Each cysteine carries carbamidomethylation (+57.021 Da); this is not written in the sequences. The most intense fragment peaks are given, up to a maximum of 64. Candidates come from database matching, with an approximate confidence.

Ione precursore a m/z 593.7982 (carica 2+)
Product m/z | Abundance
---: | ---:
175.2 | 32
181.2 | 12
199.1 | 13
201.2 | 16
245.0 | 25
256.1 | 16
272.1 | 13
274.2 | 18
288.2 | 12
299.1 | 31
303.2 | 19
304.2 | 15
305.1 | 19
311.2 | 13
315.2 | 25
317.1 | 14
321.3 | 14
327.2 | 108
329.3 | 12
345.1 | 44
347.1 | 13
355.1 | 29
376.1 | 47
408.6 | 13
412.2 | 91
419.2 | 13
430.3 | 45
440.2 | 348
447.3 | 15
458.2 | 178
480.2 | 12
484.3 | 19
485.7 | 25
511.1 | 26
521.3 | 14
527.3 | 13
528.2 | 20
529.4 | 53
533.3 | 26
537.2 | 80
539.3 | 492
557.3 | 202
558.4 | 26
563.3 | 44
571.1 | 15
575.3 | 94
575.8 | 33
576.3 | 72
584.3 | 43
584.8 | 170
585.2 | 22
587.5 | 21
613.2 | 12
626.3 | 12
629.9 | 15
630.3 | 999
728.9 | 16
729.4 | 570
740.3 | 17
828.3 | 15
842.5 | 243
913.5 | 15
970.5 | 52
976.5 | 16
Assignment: ESGAIVPADEAK
Assignment confidence: 99%
Competing matches: nothing close
PTMs: none | Molecular formula: C50H83N13O20 | Matched intensity: 74% | Bond coverage: 5 of 11 | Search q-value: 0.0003 | Organism: Prymnesium parvum | Measured neutral mass: 1185.582 Da | Order not shown by the fragments: E1-S2, G3-A4, A8-K12
Marked peaks: 327.2 (b4-H2O), 345.1 (b4), 430.3 (a5), 440.2 (b5-H2O), 458.2 (b5), 485.7 (y10 2+), 533.3 (y5), 539.3 (b6-H2O), 557.3 (b6), 558.4 (b6 isotope), 584.8 (precursor-H2O 2+), 630.3 (y6), 729.4 (y7), 842.5 (y8), 970.5 (y10)

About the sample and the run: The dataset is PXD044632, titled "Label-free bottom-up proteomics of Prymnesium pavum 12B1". Sample organism: Prymnesium parvum. The proteins underwent trypsin digestion. Recorded with CID fragmentation (instrument: Orbitrap Fusion). Fragment m/z values are accurate only to about 0.5.